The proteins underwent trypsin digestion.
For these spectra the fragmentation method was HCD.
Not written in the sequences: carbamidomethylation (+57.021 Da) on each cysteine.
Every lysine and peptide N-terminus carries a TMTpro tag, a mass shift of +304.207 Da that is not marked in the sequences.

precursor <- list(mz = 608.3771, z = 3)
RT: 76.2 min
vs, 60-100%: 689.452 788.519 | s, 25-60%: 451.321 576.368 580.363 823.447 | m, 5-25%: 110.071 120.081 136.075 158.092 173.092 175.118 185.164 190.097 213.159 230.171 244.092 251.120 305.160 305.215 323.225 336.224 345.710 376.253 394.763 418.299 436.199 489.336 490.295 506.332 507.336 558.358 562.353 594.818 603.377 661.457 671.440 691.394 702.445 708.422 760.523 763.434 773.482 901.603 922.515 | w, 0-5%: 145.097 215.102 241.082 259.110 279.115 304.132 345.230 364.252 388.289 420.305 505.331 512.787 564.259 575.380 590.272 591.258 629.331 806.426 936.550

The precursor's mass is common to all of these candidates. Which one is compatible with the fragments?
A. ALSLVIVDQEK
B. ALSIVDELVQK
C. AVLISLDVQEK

Answer: A

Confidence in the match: near certain, 99%
Peak labels:
451.321,y1
580.363,y2
708.422,y3
823.447,y4
922.515,y5
376.253,b1
489.336,b2
576.368,b3
689.452,b4
788.519,b5
901.603,b6
562.353,y2-H2O
691.394,y3-NH3
345.710,y3-H2O 2+
806.426,y4-NH3
558.358,b3-H2O
671.440,b4-H2O
661.457,a4
760.523,a5
185.164,int(LV-CO)
213.159,int(LV)
215.102,int(VD)
244.092,int(DQ)
305.215,whole tag